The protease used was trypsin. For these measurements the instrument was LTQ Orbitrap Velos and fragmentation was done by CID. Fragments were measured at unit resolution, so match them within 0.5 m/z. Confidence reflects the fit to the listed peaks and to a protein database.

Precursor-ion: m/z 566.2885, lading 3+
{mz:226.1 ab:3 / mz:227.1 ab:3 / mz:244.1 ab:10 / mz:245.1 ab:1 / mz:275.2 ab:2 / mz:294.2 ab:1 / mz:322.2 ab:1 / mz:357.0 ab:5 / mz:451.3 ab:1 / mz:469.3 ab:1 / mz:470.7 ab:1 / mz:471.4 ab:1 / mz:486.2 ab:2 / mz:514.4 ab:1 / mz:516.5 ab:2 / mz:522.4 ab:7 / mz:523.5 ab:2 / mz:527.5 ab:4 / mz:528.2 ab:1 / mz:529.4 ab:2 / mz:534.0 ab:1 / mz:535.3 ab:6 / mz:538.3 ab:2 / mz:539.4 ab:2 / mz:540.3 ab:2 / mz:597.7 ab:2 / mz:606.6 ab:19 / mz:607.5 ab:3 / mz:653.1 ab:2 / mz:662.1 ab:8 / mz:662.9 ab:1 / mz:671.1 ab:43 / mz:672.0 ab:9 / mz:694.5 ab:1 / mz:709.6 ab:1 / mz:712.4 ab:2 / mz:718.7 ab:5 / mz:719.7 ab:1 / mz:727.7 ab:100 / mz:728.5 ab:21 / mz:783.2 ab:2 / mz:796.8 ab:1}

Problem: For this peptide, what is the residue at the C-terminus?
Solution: K, lysine.

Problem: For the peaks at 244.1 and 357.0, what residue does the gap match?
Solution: The peaks are 112.9 apart, matching leucine or isoleucine (L/I) with residue mass 113.1.

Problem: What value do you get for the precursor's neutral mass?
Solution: First m/z − 1.00728, then × 3: 1695.844 Da.

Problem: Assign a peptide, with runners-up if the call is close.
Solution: DQLESALIDHNGEKK (prob. 0.99)

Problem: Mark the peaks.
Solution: b2-H2O (226.1), b2 (244.1), b3 (357.0), y9++ (527.5), y11++ (606.6), y12++ (671.1), y6 (712.4), y13++ (727.7)

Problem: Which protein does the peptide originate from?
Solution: Thioredoxin reductase (trxB, Q601C1, Mesomycoplasma hyopneumoniae), residues 211 to 225.